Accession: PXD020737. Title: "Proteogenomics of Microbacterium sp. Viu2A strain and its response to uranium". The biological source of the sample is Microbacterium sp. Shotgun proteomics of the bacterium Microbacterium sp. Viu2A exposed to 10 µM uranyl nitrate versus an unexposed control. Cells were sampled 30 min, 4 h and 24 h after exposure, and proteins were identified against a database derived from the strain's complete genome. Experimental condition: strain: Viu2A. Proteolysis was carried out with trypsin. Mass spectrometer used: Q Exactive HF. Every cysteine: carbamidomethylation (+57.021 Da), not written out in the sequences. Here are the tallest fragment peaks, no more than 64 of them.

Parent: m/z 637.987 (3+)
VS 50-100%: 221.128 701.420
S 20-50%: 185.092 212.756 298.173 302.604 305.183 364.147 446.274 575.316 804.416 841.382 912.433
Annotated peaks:
* 221.13 = a2
* 804.42 = y7
* 446.27 = y4
* 575.32 = y5
* 364.15 = b3
Best hit: TFDLTTAVMQTQEGLTR
ID confidence: 90%
Other candidates: none found
Modifications: none | Calculated mass: 1910.9408 Da | Intensity explained: 41% | Backbone bonds with an ion: 4 of 16 | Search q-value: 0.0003 | Measured neutral mass: 1910.939 Da